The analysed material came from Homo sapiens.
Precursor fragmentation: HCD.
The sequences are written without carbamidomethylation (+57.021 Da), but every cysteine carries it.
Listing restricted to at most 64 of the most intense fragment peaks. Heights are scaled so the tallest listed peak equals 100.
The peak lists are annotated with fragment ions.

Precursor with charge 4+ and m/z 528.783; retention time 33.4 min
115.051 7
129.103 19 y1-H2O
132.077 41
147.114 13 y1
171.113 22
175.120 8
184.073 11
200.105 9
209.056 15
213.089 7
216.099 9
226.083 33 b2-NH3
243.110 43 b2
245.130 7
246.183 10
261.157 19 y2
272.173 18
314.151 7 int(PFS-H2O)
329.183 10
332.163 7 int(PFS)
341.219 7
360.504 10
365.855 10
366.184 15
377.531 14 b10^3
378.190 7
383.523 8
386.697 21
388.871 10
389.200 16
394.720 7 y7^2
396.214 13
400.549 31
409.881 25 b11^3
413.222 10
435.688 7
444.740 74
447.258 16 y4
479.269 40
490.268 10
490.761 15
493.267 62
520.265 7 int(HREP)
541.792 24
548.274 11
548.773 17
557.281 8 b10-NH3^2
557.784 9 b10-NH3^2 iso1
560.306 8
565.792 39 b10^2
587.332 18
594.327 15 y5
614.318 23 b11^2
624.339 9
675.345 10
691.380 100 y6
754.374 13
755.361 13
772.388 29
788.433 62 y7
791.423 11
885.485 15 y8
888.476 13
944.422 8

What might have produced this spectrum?
NQPTGIHREPPPPPFSVNK (near certain)

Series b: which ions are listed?
b2, b10 and b11.

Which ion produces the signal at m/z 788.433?
The m/z 788.433 peak is y7, meaning the last 7 residues (PPFSVNK), charge 1+.

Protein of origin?
Inositol polyphosphate 5-phosphatase OCRL (OCRL, Q01968), residues 168 to 186.